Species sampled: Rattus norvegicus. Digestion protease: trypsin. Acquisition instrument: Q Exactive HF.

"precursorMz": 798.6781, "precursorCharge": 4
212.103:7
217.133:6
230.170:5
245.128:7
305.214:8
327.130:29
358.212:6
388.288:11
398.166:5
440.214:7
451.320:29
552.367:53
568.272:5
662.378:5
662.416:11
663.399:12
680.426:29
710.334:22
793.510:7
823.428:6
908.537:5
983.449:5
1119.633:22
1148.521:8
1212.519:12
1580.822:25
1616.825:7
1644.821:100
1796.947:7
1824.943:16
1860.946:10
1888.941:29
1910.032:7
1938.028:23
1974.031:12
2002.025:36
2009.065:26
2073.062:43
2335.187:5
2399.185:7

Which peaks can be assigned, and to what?
y1 (451.320); y2 (552.367); y3 (680.426); y4 (793.510); y5 (908.537); y7 (1119.633); b3 (710.334); b5 (983.449); b8 (1212.519); b9 (1644.821); b11 (1888.941); b12 (2002.025); b13 (2073.062); b16 (2399.185); y3-H2O (662.416); y3-NH3 (663.399); b8-CH4SO (1148.521); b9-CH4SO (1580.822); b11-CH4SO (1824.943); b12-CH4SO (1938.028); b13-CH4SO (2009.065); b16-CH4SO (2335.187); a9 (1616.825); a11 (1860.946); a12 (1974.031); int. PN (212.103); int. PF-CO (217.133); int. PF (245.128); int. PND (327.130); int. PFL (358.212); int. APND (398.166); int. PNDL (440.214); int. PNDLQ (568.272); int. GGDK[TMTpro] (662.378); cleaved tag (305.214)

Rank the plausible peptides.
[TMTpro]-M[Oxidation]EEIC[Carbamidomethyl]GGDK[TMTpro]PFLAPNDLQTK[TMTpro] (prob. 0.99)

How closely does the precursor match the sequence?
From the calculated m/z, 798.6779, an error of +0.3 ppm follows.